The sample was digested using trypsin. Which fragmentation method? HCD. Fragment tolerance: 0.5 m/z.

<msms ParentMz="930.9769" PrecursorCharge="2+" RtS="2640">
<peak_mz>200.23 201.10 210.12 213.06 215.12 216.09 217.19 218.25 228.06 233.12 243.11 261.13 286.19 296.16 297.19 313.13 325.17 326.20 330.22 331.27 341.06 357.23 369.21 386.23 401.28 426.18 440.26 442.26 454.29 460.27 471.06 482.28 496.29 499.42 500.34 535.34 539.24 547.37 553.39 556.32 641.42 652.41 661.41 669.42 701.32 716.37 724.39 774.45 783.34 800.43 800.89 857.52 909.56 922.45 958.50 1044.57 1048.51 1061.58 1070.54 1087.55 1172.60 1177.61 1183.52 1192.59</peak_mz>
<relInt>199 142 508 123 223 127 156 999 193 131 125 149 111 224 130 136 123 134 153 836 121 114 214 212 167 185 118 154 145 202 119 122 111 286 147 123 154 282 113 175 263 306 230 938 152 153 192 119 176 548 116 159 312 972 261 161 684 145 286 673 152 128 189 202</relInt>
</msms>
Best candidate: [Carbamyl]-RGELGIMGTELNSELAK [85%]
Modifications: carbamylation on the N-terminus; Monoisotopic mass: 1859.9411 Da; Matched intensity: 58%; Backbone bonds with an ion: 13 of 16; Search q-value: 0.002; Measured neutral mass: 1859.939 Da; Residues the ladder does not order: R1-E3, A16-K17
Fragment assignments: 200.23 = b1 or y2-18; 218.25 = y2; 331.27 = y3; 369.21 = b3-17; 386.23 = b3; 460.27 = y4; 482.28 = b4-17; 499.42 = b4; 539.24 = b5-17; 547.37 = y5; 556.32 = b5; 641.42 = a6; 652.41 = b6-17; 661.41 = y6; 669.42 = b6; 774.45 = y7; 783.34 = b7-17; 800.43 = b7; 857.52 = b8; 922.45 = p-18^2; 958.50 = b9; 1044.57 = y10-17; 1061.58 = y10; 1070.54 = b10-17; 1087.55 = b10; 1192.59 = y11